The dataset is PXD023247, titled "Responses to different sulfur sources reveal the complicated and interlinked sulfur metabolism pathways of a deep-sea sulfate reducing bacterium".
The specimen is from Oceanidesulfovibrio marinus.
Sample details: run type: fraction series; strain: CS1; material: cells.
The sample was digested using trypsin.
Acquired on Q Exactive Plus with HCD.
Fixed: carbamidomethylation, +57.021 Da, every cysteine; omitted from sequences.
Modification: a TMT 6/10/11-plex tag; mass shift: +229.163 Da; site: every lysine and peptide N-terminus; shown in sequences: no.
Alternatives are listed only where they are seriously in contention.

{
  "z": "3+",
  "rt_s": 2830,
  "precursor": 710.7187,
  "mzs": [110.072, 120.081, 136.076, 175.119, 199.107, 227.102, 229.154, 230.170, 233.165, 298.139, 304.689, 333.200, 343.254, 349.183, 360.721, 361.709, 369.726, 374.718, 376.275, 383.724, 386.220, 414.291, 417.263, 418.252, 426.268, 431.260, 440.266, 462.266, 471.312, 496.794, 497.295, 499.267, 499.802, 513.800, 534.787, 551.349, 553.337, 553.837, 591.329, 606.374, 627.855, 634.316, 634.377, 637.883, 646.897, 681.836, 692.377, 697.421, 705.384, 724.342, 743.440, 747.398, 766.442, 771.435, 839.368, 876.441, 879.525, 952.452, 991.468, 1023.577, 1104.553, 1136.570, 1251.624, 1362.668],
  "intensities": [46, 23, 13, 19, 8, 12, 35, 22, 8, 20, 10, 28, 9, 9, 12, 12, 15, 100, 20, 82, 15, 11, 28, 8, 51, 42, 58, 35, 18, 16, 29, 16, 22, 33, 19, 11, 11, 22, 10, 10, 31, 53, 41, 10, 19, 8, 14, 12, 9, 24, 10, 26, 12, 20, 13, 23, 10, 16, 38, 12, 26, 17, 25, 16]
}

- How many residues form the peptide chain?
  18 amino acid residues.

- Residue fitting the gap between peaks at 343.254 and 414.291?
  For a gap of 71.037, the match is alanine (A), with residue mass 71.037.

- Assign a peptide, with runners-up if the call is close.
  1) LAHGGTIFLDEIGDISSR [almost certain]

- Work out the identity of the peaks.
  m/z 374.718: b6-H2O²⁺
m/z 383.724: b6²⁺
m/z 440.266: b7²⁺
m/z 634.316: y6
m/z 110.072: immonium H
m/z 431.260: b7-H2O²⁺
m/z 991.468: y9
m/z 462.266: y4
m/z 513.800: b8²⁺
m/z 627.855: b10²⁺
m/z 333.200: b5²⁺
m/z 747.398: y7
m/z 1104.553: y10
m/z 1251.624: y11
m/z 120.081: immonium F
m/z 876.441: y8
m/z 230.170: tag ion
m/z 175.119: y1
m/z 692.377: b11²⁺
m/z 766.442: b6
m/z 551.349: b3
m/z 414.291: b2
m/z 304.689: b4²⁺
m/z 879.525: b7
m/z 349.183: y3
m/z 343.254: b1

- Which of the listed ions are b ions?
  b1, b2, b3, b4, b5, b6, b7, b8, b10 and b11.

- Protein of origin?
  Sigma-54-dependent Fis family transcriptional regulator (E8L03_17315, A0ABX6NLL5), residues 357 to 374; the same sequence is also encoded elsewhere (other genes: 1).

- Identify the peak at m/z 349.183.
  That peak, m/z 349.183, is y3: the last 3 residues (SSR), charge 1+.

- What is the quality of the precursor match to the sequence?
  The error is +1.1 ppm relative to the theoretical m/z of 710.7179.